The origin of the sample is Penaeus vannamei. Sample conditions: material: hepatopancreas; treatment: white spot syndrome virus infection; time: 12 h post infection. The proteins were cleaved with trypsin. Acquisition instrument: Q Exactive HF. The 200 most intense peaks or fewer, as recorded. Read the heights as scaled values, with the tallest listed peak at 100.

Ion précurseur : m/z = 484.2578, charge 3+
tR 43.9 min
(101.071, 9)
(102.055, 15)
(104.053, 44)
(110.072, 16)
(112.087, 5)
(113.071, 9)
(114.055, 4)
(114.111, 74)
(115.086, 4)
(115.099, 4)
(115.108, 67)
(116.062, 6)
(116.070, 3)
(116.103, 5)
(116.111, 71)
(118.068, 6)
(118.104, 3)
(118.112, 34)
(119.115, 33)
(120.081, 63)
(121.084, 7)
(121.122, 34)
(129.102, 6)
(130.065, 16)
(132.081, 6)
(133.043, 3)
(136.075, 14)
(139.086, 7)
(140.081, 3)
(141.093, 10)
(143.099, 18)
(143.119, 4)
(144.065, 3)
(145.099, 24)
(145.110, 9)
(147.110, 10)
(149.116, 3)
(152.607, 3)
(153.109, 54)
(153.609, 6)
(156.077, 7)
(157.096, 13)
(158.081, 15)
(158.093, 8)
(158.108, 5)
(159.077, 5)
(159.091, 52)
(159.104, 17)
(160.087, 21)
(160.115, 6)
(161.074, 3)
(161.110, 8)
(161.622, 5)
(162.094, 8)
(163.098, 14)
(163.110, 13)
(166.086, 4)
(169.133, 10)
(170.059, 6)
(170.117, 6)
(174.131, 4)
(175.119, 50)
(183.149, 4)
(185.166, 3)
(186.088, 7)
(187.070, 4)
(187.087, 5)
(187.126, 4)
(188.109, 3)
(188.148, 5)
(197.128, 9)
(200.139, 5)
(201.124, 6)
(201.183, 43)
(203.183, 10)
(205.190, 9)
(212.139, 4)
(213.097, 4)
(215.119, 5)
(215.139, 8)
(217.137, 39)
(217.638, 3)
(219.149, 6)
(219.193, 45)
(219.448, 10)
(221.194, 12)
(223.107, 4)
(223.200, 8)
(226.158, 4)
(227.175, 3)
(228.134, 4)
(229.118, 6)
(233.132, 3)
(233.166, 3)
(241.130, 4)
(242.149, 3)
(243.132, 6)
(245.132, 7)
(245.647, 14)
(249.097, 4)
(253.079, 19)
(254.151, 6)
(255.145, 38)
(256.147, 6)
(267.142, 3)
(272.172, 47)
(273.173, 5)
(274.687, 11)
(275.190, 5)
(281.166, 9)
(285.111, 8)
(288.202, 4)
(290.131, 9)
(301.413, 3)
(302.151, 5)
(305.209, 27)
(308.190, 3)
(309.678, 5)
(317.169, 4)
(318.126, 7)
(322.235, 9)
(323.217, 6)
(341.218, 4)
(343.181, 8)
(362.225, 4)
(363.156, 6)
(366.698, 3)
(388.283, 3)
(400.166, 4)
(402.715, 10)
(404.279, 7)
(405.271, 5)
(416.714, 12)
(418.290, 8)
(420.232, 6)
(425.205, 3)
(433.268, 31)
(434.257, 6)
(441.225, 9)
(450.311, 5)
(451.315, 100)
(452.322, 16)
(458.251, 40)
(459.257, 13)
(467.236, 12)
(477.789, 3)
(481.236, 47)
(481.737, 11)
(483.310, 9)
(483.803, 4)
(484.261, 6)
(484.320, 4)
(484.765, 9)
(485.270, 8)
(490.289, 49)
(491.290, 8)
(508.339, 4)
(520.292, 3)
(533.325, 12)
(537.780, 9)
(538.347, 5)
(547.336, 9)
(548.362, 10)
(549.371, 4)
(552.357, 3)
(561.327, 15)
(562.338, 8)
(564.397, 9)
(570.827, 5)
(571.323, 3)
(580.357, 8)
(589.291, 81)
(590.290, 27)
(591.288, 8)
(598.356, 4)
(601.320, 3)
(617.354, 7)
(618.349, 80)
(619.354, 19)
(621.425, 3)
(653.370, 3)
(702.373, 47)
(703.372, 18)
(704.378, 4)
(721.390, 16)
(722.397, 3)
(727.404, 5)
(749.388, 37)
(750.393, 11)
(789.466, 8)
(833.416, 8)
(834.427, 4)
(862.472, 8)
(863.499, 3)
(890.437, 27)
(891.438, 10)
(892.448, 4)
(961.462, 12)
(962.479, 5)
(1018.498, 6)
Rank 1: (+304.21)-QGAGMIMWPR
Estimated confidence: 0.99
Alternative assignments: n/a
Modifications: an iTRAQ 8-plex tag on the N-terminus; Error: -0.8 ppm; Explained intensity: 52%; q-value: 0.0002; Protein match: Equilibrative nucleoside transporter 3 (C7M84_012905, A0A423SXL2); Protein positions: 321-330
What each peak is:
m/z 175.119: y1
m/z 272.172: y2
m/z 458.251: y3
m/z 589.291: y4
m/z 702.373: y5
m/z 833.416: y6
m/z 890.437: y7
m/z 961.462: y8
m/z 481.236: y8²⁺
m/z 1018.498: y9
m/z 433.268: b1
m/z 490.289: b2
m/z 561.327: b3
m/z 618.349: b4
m/z 749.388: b5
m/z 862.472: b6
m/z 158.093: y1-NH3
m/z 255.145: y2-NH3
m/z 441.225: y3-NH3
m/z 343.181: y5-NH3²⁺
m/z 601.320: b4-NH3
m/z 405.271: a1
m/z 533.325: a3
m/z 721.390: a5
m/z 186.088: int. GAG
m/z 217.137: int. MI-CO
m/z 245.132: int. MI
m/z 290.131: int. MW-CO
m/z 302.151: int. GMI
m/z 318.126: int. MW
m/z 101.071: Q immonium
m/z 104.053: M immonium
m/z 112.087: R-NH3 immonium
m/z 159.091: W immonium
m/z 305.209: intact tag
m/z 114.111: reporter ion
m/z 115.108: reporter ion
m/z 116.103: reporter ion
m/z 116.111: reporter ion
m/z 118.104: reporter ion
m/z 118.112: reporter ion
m/z 119.115: reporter ion
m/z 121.122: reporter ion
m/z 256.147: y2-NH3 isotope
m/z 273.173: y2 isotope
m/z 459.257: y3 isotope
m/z 481.737: y8²⁺ isotope
m/z 491.290: b2 isotope
m/z 590.290: y4 isotope
m/z 591.288: y4 2nd isotope
m/z 619.354: b4 isotope
m/z 703.372: y5 isotope
m/z 704.378: y5 2nd isotope
m/z 722.397: a5 isotope
m/z 750.393: b5 isotope
m/z 891.438: y7 isotope
m/z 892.448: y7 2nd isotope